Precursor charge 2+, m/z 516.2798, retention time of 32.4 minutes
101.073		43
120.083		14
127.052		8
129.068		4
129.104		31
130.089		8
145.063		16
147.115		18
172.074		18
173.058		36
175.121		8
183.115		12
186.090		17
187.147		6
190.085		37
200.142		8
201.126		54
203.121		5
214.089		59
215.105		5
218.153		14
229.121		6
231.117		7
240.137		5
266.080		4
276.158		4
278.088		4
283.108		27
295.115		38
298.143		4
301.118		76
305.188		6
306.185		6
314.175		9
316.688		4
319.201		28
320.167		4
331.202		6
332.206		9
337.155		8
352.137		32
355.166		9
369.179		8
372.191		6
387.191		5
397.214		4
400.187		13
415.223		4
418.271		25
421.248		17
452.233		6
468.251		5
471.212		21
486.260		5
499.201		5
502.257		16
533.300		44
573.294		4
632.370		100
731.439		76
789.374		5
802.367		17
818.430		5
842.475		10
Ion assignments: 101.073 imm. Q, 129.104 y1-H2O, 130.089 y1-NH3, 145.063 a2, 147.115 y1, 173.058 b2, 186.090 GQ internal, 200.142 y2-H2O, 201.126 y2-NH3, 215.105 VD internal, 218.153 y2, 283.108 b3-H2O, 301.118 b3, 314.175 VVD internal, 316.688 y6++, 319.201 y3, 372.191 a4, 387.191 DVTA internal, 400.187 b4, 415.223 VDVT internal, 418.271 y4, 421.248 y8-H2O++, 533.300 y5, 632.370 y6, 731.439 y7, 842.475 y8-NH3
Leading candidate: DGQVVDVTAK
Assignment confidence: 99%
Modifications: none | Error: +15.1 ppm | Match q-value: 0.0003 | Protein match: Aminopeptidase (RAK27_08265, A0AAW9JPS3) | Location: 289-298

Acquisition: Experimental condition: material: bacterial cells; medium: meat simulation medium; time: exponential growth phase. Protease: trypsin. Tandem mass spectra were obtained on Q Exactive HF-X by means of HCD fragmentation.